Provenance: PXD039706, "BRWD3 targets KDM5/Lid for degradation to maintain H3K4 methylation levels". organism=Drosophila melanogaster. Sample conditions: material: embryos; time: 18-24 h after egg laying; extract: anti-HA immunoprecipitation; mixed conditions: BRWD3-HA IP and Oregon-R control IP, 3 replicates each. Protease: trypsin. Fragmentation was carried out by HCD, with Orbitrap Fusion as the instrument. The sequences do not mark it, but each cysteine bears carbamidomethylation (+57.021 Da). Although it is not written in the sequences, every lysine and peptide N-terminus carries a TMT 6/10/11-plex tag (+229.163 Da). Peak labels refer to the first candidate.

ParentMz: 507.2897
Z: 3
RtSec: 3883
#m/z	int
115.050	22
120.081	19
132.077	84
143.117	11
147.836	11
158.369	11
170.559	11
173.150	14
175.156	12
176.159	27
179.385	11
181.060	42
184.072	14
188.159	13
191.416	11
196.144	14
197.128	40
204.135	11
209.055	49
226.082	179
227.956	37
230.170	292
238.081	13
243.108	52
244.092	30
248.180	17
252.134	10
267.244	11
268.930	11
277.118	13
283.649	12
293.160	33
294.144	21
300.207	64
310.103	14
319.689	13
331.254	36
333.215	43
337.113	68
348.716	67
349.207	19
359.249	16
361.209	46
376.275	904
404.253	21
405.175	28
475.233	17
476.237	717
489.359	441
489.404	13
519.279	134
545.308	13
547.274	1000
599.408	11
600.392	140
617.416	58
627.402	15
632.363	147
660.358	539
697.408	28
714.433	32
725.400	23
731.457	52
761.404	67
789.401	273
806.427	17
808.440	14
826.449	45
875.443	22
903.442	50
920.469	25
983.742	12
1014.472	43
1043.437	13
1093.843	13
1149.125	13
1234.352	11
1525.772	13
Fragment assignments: internal EN-H2O 226.08, whole tag 230.17, internal NQ 243.11, internal EN 244.09, a1 333.22, y1-NH3 359.25, b1 361.21, y1 376.28, b2 476.24, y2 489.36, a3 519.28, b3 547.27, y3-H2O 599.41, y3-NH3 600.39, y3 617.42, a4 632.36, b4 660.36, y4-NH3 714.43, y4 731.46, a5 761.40, b5 789.40, a6 875.44, b6 903.44, b7-NH3 1014.47
Call: MDALENQLK, probability 99%
Precursor mass error: -0.6 ppm; Intensity explained: 81%; Backbone bonds with an ion: 8 of 8; Residues whose order the peaks leave open: none